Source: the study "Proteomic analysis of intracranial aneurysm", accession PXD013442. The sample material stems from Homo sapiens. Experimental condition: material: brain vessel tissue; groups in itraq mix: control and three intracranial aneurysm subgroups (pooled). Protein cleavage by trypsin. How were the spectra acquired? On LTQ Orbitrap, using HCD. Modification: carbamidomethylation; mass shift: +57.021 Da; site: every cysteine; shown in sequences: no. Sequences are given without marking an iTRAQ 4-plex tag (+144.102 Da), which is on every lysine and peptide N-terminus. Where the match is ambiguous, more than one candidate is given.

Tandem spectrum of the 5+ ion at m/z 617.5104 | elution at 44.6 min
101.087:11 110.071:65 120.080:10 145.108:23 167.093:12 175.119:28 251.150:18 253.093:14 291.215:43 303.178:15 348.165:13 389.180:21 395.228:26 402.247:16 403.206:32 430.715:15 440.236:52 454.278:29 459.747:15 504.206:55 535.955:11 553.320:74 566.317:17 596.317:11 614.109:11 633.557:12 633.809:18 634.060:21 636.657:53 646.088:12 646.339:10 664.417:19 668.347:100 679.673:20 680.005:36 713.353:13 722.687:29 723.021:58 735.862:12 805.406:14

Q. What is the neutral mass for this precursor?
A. 3082.516 Da, where the mass equals 5 times (m/z − 1.00728).

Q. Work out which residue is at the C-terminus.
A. R (arginine).

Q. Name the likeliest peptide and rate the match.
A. {"EDDSIRPFKVETSDEEIHDLHQR": "99%"}

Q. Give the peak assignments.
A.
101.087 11 none
110.071 65 immonium H
120.080 10 immonium F
145.108 23 intact tag
167.093 12 none
175.119 28 y1
251.150 18 internal IH
253.093 14 internal HD
291.215 43 none
303.178 15 y2
348.165 13 none
389.180 21 b2
395.228 26 none
402.247 16 none
403.206 32 y6^2
430.715 15 b6^2
440.236 52 y3
454.278 29 internal SIRP
459.747 15 y7^2
504.206 55 b3
535.955 11 none
553.320 74 y4
566.317 17 none
596.317 11 none
614.109 11 precursor-NH3^5
633.557 12 none
633.809 18 none
634.060 21 none
636.657 53 b14^3
646.088 12 none
646.339 10 none
664.417 19 none
668.347 100 y5
679.673 20 b15^3
680.005 36 b15^3 iso1
713.353 13 none
722.687 29 b16^3
723.021 58 b16^3 iso1
735.862 12 none
805.406 14 y6

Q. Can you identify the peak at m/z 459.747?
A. The signal at m/z 459.747 is annotated y7^2: the last 7 residues (IHDLHQR), charge 2+.

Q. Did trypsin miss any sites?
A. Missed cleavages: 1; C-terminal to K9.